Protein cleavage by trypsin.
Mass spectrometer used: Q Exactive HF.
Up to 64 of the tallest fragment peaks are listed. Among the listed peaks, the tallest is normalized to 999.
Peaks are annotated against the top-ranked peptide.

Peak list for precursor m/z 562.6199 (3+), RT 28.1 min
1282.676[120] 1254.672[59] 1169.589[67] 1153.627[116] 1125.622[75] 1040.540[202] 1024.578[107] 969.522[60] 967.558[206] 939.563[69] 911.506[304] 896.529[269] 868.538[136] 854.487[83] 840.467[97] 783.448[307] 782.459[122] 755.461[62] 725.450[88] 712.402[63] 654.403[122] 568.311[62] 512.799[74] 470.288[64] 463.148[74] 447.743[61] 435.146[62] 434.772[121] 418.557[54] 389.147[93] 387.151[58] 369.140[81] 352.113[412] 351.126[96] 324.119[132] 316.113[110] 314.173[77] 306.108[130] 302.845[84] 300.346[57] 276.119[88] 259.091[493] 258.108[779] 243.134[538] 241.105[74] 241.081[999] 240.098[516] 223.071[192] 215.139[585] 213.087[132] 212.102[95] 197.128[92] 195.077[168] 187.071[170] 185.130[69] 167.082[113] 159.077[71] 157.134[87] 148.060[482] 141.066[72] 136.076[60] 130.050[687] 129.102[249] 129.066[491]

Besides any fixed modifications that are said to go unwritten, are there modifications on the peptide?
No, none.

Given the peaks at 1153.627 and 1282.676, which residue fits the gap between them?
The step is 129.049; glutamate (E) has residue mass 129.043 and matches it.

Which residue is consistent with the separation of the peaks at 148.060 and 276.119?
The spacing of 128.059 matches glutamine (Q), whose residue mass is 128.059.

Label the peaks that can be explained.
129.07 (internal AG), 130.05 (y(1)-H2O), 148.06 (y(1)), 157.13 (internal AL-CO), 159.08 (internal GE-CO), 185.13 (internal AL), 187.07 (internal GE), 215.14 (a(2)), 243.13 (b(2)), 258.11 (y(2)-H2O), 259.09 (y(2)-NH3), 276.12 (y(2)), 314.17 (b(3)), 316.11 (internal GEE), 387.15 (y(3)-NH3), 512.80 (b(10)(2+)), 568.31 (b(11)-H2O(2+)), 712.40 (b(6)), 783.45 (b(7)), 868.54 (a(8)), 896.53 (b(8)), 967.56 (b(9)), 1024.58 (b(10)), 1153.63 (b(11)), 1254.67 (a(12)), 1282.68 (b(12))

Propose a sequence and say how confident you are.
IEAKRNALAGEEQQE (confidence 99%)